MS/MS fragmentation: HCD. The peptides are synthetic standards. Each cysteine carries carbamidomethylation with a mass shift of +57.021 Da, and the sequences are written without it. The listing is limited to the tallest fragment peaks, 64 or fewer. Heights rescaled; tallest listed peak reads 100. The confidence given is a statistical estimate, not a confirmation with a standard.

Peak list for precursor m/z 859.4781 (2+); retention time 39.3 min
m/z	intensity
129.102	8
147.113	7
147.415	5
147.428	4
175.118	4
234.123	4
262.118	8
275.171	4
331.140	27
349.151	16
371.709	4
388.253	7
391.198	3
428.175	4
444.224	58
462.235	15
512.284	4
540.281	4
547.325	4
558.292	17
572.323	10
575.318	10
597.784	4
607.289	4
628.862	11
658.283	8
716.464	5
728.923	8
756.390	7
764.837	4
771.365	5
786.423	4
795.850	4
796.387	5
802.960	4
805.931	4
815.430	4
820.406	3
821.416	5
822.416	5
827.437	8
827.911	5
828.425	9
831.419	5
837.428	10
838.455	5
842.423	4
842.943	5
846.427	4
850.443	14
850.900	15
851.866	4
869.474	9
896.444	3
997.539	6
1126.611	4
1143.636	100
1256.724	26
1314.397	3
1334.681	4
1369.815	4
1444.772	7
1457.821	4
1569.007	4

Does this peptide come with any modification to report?
No modifications to list.

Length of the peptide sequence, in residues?
15 amino acid residues.

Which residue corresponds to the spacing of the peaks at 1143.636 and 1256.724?
It works out to 113.088, which fits leucine or isoleucine (L/I) (residue mass 113.084).

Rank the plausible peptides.
1. NFSILPSQDKSILQK | 0.99

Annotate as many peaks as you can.
* 129.102 = y1-H2O
* 147.113 = y1
* 234.123 = a2
* 262.118 = b2
* 275.171 = y2
* 331.140 = b3-H2O
* 349.151 = b3
* 388.253 = y3
* 428.175 = PSQD internal
* 444.224 = b4-H2O
* 462.235 = b4
* 547.325 = a5
* 558.292 = b5-NH3
* 572.323 = y10++
* 575.318 = b5
* 628.862 = y11++
* 716.464 = y6
* 728.923 = y13++
* 786.423 = b14++
* 1126.611 = y10-NH3
* 1143.636 = y10
* 1256.724 = y11
* 1369.815 = y12

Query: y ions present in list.
y1, y2, y3, y6, y10, y11, y12 and y13.

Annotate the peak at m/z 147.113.
m/z 147.113, ion y1, the last residue (K), charge 1+.

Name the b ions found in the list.
b2, b3, b4, b5 and b14.

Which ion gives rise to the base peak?
m/z 1143.636 corresponds to y10, i.e. the last 10 residues (PSQDKSILQK), charge 1+.